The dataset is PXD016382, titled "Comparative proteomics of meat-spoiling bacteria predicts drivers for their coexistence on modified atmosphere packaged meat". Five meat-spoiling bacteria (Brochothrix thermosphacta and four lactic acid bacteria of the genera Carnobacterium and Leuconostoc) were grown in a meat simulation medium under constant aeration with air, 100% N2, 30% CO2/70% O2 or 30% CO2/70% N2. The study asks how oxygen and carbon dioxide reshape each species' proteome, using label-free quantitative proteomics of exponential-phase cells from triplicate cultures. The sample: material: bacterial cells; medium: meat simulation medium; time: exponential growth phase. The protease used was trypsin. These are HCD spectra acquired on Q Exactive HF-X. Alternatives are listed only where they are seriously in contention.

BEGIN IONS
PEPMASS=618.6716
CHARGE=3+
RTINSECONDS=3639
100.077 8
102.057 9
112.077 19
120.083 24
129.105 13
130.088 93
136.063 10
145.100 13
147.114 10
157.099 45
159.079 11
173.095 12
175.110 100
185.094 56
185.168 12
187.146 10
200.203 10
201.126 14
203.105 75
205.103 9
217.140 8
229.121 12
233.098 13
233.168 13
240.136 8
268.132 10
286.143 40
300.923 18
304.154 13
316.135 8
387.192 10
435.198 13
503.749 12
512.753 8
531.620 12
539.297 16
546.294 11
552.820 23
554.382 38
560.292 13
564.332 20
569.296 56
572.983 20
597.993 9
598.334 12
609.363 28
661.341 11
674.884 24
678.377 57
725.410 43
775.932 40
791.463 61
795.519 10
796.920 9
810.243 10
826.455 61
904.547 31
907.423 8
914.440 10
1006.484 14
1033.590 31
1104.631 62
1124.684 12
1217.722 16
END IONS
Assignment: TTTTTMIAEILNFNRK
Estimated confidence: almost certain, 99%
Not ruled out: nothing close
PTMs: none; Calculated mass: 1852.9717 Da; Mass error: +11.5 ppm; Explained intensity: 65%; Bonds covered: 12 of 15; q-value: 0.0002; Protein: UDP-N-acetylmuramoylalanine--D-glutamate ligase (murD, A0AAW9K2X2); Residues: 124-139; Precursor neutral mass: 1852.993 Da; Order taken from the database: F13-R15
Peak annotations:
102.057,immonium E
120.083,immonium F
129.105,y1-H2O
130.088,y1-NH3
147.114,y1
175.110,a2
185.094,b2-H2O
203.105,b2
205.103,int TM-CO
233.098,int TM
286.143,b3-H2O
304.154,b3
387.192,b4-H2O
435.198,int TTTM
552.820,y9^2+
564.332,y4
609.363,y10^2+
674.884,y11^2+
678.377,y5
725.410,y12^2+
775.932,y13^2+
791.463,y6
826.455,y14^2+
904.547,y7
1033.590,y8
1104.631,y9
1217.722,y10